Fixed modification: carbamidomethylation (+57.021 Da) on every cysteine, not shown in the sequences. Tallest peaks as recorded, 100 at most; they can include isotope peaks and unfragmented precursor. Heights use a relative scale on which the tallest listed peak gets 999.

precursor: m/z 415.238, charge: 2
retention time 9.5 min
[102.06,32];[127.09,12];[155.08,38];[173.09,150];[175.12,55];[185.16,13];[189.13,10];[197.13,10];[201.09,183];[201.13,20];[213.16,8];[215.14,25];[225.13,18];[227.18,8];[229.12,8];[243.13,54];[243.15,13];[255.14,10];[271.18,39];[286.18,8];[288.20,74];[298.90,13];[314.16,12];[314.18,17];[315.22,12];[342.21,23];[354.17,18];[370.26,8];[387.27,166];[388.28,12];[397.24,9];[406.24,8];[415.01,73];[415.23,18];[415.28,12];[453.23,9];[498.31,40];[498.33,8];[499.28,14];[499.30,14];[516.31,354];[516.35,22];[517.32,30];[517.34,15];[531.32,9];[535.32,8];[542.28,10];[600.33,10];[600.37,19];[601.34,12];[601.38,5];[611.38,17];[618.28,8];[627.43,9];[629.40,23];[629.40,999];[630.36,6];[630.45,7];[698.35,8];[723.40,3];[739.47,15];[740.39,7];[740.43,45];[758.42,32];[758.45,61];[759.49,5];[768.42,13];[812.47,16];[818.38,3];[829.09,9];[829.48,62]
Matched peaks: no ion series assigned
Best candidate: not identified

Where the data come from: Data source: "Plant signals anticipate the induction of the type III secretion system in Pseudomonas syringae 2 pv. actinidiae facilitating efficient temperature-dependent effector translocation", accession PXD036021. Sample origin: Pseudomonas syringae. Secretome of Pseudomonas syringae pv. actinidiae biovar 3 was compared after 24 h in hrp-inducing minimal medium with or without kiwifruit or tomato leaf extract. The study asks how plant signals and temperature affect type III secretion and protein secretion. enzyme=trypsin. Instrument: TripleTOF 5600.